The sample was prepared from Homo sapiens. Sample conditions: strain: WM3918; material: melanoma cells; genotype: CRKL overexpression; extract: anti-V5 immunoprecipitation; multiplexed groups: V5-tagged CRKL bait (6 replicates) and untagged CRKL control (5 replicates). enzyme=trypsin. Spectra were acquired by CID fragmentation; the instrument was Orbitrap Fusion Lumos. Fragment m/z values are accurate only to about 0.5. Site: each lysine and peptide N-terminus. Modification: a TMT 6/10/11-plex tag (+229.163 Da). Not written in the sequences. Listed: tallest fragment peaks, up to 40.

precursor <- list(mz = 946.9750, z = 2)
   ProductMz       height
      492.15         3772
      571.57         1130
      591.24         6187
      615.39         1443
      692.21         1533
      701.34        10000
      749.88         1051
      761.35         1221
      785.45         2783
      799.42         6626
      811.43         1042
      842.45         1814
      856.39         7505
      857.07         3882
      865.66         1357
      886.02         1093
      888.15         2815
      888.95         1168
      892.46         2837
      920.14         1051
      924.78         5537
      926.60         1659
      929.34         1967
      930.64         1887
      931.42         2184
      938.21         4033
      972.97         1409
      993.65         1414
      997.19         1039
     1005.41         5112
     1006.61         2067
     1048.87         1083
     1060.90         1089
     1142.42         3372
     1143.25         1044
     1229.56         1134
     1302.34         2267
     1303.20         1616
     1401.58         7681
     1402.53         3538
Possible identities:
- FVDGLMIHSGDPVNY	confident, 99%
Calculated mass: 1891.9341 Da
Explained intensity: 68%
Bonds covered: 9 of 14
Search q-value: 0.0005
Protein's organism: Homo sapiens
Neutral mass: 1891.935 Da
Residues the ladder does not order: F1-D3, G4-L5, G10-D11, P12-V13
Peak annotations:
  492.15 y4
  888.15 y8
  1302.34 y12
  591.24 b3
  761.35 b5
  892.46 b6
  1005.41 b7
  1142.42 b8
  1229.56 b9
  615.39 b9 2+
  1401.58 b11
  701.34 b11 2+
  799.42 b13 2+
  856.39 b14 2+
  749.88 b12 2+ or y14-H2O 2+
  938.21 prec-H2O 2+
  1006.61 b7 13C
  1143.25 b8 13C
  1303.20 y12 13C
  1402.53 b11 13C